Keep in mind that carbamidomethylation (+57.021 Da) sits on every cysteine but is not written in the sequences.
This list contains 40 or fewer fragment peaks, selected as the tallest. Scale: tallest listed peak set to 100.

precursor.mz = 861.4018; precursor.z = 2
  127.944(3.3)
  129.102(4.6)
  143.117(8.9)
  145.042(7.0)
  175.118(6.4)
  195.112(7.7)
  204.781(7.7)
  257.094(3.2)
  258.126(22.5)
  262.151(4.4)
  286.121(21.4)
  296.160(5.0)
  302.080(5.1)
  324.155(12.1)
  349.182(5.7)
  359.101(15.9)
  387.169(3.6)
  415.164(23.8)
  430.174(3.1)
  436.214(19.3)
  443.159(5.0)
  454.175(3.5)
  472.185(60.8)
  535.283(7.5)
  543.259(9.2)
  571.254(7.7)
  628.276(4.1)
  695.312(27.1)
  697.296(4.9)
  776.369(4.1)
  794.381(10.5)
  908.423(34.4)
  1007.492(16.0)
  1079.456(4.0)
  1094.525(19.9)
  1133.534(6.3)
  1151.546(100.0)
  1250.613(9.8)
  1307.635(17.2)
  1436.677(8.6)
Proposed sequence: [Formyl]-LCEGVGAVNVCVSSSR
Confidence: 0.60
Also possible: something else 0.40
Identified fragments:
mz,ion
908.423,y8
695.312,y6
436.214,y4
1007.492,y9
794.381,y7
535.283,y5
175.118,y1
349.182,y3
697.296,b7-H2O
262.151,y2
776.369,y7-H2O

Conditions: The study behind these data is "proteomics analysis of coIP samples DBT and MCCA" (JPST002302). Organism of origin: Mus musculus. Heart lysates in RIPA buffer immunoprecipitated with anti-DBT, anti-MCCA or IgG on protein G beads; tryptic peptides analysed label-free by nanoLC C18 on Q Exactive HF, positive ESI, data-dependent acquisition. Peptides were generated by digestion with trypsin. The fragmentation method was HCD.